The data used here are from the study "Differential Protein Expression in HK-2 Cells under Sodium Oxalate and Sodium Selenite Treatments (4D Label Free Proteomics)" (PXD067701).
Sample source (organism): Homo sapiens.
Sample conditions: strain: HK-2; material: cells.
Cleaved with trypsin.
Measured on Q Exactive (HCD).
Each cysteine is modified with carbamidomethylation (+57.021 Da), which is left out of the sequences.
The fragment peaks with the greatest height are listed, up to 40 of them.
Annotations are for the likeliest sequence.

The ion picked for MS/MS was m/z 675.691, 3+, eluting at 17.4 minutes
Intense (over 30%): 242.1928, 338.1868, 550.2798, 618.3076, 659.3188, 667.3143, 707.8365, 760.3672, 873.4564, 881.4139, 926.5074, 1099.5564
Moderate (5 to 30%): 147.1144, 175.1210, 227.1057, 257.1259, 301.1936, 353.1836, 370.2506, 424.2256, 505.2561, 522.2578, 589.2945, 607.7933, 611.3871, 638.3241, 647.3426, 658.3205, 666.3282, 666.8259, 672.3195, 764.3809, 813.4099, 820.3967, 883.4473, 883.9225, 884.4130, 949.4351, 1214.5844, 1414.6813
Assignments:
147.1144 y1 +K
522.2578 y5
659.3188 y6 +H
760.3672 y7 +T
873.4564 y8 +L
1099.5564 y10 +PE
550.2798 y10^2
1214.5844 y11 +D
607.7933 y11^2
672.3195 y12^2 +E
1414.6813 y13 +A
707.8365 y13^2
764.3809 y14^2 +I
242.1928 b2 +LK
370.2506 b3 +Q
611.3871 b5 +QI
926.5074 b8 +AED
883.9225 y16-NH3^2
227.1057 int. PE
257.1259 int. QQ
Assignment: LKQQIAEDPELTHSSSNK
ID confidence: 0.99
Modifications: none | Elemental formula: C85H141N25O32 | Matched intensity: 57% | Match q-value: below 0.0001 | Organism: Homo sapiens | Observed mass: 2024.051 Da | Order not shown by the fragments: L1-K2, P9-E10, S14-N17